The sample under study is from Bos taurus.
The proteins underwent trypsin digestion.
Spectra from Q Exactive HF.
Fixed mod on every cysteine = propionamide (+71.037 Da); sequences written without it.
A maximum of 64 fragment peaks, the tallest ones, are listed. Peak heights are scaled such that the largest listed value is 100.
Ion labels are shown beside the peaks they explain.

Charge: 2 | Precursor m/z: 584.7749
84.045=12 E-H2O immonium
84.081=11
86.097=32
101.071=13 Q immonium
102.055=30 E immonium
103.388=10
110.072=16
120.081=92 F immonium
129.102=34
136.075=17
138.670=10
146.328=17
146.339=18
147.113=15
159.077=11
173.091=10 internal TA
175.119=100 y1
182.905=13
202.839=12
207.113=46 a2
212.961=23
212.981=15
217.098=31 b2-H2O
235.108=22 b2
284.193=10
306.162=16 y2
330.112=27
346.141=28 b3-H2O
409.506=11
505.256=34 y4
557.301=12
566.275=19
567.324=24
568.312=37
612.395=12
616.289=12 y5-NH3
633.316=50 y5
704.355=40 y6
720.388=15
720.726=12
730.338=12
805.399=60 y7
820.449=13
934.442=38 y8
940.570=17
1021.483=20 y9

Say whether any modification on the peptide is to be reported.
The answer is no.

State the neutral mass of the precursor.
By the relation M = (m/z − 1.00728) × 2, M is 1167.535 Da.

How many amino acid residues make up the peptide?
10 amino acid residues.

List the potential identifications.
FSETAQQAMR
Match confidence: 0.99
Could also be: none close

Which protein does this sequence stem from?
Lysosomal alpha-glucosidase (GAA, Q9MYM4), residues 674 to 683.

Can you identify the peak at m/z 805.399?
m/z 805.399: y7, the last 7 residues (TAQQAMR), charge 1+.

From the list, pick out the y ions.
y1, y2, y4, y5, y6, y7, y8 and y9.

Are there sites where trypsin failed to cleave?
No missed sites.